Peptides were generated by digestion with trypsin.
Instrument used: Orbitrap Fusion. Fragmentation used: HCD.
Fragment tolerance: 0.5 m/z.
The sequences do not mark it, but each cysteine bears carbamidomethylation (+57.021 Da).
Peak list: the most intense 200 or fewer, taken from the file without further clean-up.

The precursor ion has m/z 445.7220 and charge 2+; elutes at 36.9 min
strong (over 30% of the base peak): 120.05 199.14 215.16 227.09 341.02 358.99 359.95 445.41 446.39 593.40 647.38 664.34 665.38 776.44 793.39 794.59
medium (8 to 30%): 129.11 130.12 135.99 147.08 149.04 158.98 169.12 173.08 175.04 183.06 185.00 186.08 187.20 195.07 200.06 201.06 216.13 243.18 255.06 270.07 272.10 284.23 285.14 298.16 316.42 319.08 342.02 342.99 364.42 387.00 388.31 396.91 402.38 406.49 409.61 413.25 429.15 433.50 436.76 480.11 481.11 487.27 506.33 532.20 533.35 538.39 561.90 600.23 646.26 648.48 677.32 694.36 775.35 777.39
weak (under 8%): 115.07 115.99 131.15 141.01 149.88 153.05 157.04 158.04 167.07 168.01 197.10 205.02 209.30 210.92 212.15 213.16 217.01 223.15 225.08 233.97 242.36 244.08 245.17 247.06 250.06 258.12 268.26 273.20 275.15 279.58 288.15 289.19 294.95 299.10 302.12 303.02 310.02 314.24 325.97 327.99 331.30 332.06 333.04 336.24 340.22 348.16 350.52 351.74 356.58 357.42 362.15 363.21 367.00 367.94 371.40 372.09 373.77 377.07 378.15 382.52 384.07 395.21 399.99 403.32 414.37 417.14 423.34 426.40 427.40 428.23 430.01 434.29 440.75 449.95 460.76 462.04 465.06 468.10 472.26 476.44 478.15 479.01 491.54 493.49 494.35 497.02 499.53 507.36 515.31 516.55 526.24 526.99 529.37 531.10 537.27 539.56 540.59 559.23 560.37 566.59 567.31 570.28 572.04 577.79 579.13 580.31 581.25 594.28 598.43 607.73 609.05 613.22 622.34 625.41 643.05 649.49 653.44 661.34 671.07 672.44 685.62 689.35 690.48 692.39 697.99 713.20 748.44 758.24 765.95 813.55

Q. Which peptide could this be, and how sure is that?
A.
  PEASFSPR, 99%

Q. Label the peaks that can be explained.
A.
175.04 y1
272.10 y2
358.99 y3
506.33 y4
593.40 y5
664.34 y6
793.39 y7
227.09 b2
298.16 b3
532.20 b5
199.14 a2
270.07 a3
436.76 p-H2O²⁺
120.05 imm(F)
507.36 y4 isotope
594.28 y5 isotope
665.38 y6 isotope
794.59 y7 isotope

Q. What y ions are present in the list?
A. y1, y2, y3, y4, y5, y6 and y7.

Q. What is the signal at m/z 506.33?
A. That peak, m/z 506.33, is y4: the last 4 residues (FSPR), charge 1+.